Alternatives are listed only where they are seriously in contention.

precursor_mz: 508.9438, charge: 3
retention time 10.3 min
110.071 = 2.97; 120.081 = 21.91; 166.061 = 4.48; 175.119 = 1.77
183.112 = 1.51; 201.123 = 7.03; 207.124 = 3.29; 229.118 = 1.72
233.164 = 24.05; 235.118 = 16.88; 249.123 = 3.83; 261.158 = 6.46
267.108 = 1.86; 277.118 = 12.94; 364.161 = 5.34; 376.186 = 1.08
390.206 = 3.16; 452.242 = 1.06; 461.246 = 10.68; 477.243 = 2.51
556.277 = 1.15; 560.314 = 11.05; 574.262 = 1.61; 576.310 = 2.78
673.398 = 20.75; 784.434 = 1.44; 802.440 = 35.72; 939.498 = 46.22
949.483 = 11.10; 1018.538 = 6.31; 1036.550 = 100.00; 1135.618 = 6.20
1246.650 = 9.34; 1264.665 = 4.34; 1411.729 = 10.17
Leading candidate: LFEVPHELVAQSR (confident)
PTMs: none
Theoretical neutral mass: 1523.8096 Da
Precursor mass error: -0.0 ppm
Explained peaks:
110.071 = 2.97 immonium H; 120.081 = 21.91 immonium F; 166.061 = 4.48 none; 175.119 = 1.77 y1
183.112 = 1.51 none; 201.123 = 7.03 int. EV-CO; 207.124 = 3.29 int. PH-CO; 229.118 = 1.72 int. EV
233.164 = 24.05 a2; 235.118 = 16.88 int. PH; 249.123 = 3.83 int. FE-CO; 261.158 = 6.46 b2
267.108 = 1.86 int. HE; 277.118 = 12.94 int. FE; 364.161 = 5.34 int. PHE; 376.186 = 1.08 int. FEV
390.206 = 3.16 b3; 452.242 = 1.06 none; 461.246 = 10.68 y4; 477.243 = 2.51 int. PHEL
556.277 = 1.15 none; 560.314 = 11.05 y5; 574.262 = 1.61 none; 576.310 = 2.78 int. PHELV
673.398 = 20.75 y6; 784.434 = 1.44 y7-H2O; 802.440 = 35.72 y7; 939.498 = 46.22 y8
949.483 = 11.10 none; 1018.538 = 6.31 y9-H2O; 1036.550 = 100.00 y9; 1135.618 = 6.20 b10
1246.650 = 9.34 b11-NH3; 1264.665 = 4.34 y11; 1411.729 = 10.17 y12

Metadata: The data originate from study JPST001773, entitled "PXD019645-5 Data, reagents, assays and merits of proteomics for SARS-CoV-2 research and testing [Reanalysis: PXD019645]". The proteins underwent trypsin digestion. Mass spectrometer: Orbitrap Fusion Lumos.